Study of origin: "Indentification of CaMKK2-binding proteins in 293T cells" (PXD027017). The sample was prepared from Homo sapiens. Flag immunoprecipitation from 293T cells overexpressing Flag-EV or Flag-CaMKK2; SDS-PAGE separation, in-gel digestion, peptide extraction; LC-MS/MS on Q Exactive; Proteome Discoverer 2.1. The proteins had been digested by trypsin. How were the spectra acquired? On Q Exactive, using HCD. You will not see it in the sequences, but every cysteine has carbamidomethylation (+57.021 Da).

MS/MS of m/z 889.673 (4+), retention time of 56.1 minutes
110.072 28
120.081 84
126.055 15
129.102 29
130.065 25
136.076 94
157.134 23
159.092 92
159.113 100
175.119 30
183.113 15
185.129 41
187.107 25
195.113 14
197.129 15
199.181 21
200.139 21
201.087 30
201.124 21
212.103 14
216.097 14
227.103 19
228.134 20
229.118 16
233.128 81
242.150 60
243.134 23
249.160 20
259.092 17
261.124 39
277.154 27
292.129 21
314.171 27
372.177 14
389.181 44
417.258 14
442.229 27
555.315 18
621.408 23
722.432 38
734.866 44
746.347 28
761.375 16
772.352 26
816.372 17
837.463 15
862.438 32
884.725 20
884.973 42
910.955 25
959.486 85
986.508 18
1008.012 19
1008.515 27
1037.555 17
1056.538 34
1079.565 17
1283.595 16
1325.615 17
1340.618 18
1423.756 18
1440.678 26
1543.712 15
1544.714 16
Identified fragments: no ion series assigned
Matches: no reliable match